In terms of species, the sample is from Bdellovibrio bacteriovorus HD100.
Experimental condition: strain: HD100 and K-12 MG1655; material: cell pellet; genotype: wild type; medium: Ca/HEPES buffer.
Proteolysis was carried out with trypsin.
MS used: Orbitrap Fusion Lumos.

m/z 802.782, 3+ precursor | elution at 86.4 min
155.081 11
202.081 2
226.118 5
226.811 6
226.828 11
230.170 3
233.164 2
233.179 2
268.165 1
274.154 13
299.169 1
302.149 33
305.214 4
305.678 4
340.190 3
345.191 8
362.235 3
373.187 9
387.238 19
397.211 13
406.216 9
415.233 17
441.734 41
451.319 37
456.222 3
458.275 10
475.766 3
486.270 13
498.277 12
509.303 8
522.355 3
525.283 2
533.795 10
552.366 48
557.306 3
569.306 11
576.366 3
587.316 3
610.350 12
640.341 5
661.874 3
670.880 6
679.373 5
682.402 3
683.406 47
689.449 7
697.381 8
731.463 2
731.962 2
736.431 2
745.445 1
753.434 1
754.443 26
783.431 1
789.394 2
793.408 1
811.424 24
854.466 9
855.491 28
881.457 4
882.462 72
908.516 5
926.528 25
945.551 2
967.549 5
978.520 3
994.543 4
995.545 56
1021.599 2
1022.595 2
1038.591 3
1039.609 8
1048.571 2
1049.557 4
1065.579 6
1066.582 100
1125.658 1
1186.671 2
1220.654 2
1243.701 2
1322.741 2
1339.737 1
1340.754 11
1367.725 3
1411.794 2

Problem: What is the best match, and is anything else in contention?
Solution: (tmtpro)-GFTSNAIAPGFIATAMTK(tmtpro) 99%

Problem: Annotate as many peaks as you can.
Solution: y1 (451.319), y2 (552.366), y3 (683.406), y4 (754.443), y5 (855.491), y6 (926.528), y7 (1039.609), y8 (1186.671), y9 (1243.701), y10 (1340.754), y10++ (670.880), y11 (1411.794), b1 (362.235), b2 (509.303), b3 (610.350), b4 (697.381), b5 (811.424), b6 (882.462), b7 (995.545), b8 (1066.582), b10 (1220.654), b11 (1367.725), y4-H2O (736.431), y6-H2O (908.516), y7-H2O (1021.599), y10-H2O (1322.741), y10-H2O++ (661.874), b4-H2O (679.373), b5-H2O (793.408), b7-NH3 (978.520), b8-H2O (1048.571), b8-NH3 (1049.557), a5 (783.431), a6 (854.466), a7 (967.549), a8 (1038.591), a11 (1339.737), int PG (155.081), int SN (202.081), int APG (226.118), int NAI (299.169), int PGF (302.149), int APGF (373.187), int PGFI (415.233), int PGFIA (486.270), int PGFIAT (587.316), cleaved tag (305.214), y7-H2O 13C (1022.595)